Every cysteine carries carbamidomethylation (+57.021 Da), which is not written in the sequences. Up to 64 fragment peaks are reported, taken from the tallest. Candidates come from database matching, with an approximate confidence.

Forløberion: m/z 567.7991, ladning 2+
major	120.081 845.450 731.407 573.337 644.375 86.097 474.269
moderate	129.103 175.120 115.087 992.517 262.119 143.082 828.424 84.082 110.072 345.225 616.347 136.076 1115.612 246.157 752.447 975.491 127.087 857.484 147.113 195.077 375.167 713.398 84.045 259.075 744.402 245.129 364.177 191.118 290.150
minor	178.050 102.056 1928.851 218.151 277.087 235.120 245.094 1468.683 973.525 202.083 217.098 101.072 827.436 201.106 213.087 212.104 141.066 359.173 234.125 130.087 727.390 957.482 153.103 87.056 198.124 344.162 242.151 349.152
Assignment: AAFNSAVEAVR
Estimated probability: 0.99
Modified residues: none
Molecular formula: C49H79N15O16
Precursor error: +0.6 ppm
Matched intensity: 63%
Cleavages seen: 8 of 10
Taxon: Enterobacter cloacae
Measured neutral mass: 1133.584 Da
Labelled peaks: 120.081 (imm. F), 845.450 (y8), 731.407 (y7), 573.337 (y5), 644.375 (y6), 474.269 (y4), 175.120 (y1), 115.087 (a2), 992.517 (y9), 262.119 (int(FN)), 143.082 (b2), 828.424 (y8-NH3), 345.225 (y3), 975.491 (y9-NH3), 713.398 (y7-H2O), 84.045 (imm. E-H2O), 290.150 (b3), 102.056 (imm. E), 202.083 (int(NS)), 827.436 (y8-H2O), 234.125 (int(FN-CO)), 87.056 (imm. N), 349.152 (int(FNS))

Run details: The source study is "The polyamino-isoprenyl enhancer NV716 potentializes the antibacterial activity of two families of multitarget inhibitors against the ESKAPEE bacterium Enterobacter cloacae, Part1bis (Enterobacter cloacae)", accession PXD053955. This one is from Enterobacter cloacae. The sample: strain: ATCC 23355; material: cell lysate; extract: streptavidin enrichment of click-labelled proteins. Digestion protease: trypsin. Instrument used: Q Exactive Plus. These are deconvoluted peaks, so an ion of higher charge, the precursor included, can appear at its 1+ m/z.